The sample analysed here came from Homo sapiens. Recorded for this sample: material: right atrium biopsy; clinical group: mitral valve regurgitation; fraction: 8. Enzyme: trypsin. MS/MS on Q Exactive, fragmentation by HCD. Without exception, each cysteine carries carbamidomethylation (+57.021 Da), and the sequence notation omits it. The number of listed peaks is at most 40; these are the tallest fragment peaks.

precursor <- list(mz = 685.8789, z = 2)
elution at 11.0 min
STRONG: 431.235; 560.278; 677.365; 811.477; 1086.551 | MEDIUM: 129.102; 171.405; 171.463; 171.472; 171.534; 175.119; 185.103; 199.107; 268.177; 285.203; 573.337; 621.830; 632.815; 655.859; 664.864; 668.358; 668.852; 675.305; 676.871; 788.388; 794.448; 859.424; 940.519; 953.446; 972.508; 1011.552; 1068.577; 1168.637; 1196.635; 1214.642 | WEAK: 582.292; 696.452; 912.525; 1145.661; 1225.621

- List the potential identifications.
  KRNLALDEAGQR (high)

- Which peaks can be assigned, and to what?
  677.365 (precursor-NH3++), 811.477 (b7), 560.278 (y5), 1086.551 (y10), 431.235 (y4), 940.519 (b8), 676.871 (precursor-H2O++), 175.119 (y1), 621.830 (y11++), 859.424 (y8), 1196.635 (b11), 972.508 (y9), 268.177 (b2-NH3), 285.203 (b2), 788.388 (y7), 675.305 (y6), 1068.577 (b10), 1011.552 (b9), 794.448 (b7-NH3), 1168.637 (a11), 696.452 (b6), 912.525 (a8), 1225.621 (y11-NH3)

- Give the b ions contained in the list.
  b2, b6, b7, b8, b9, b10 and b11.

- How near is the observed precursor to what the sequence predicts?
  Theory gives m/z 685.8786; the error is then +0.5 ppm.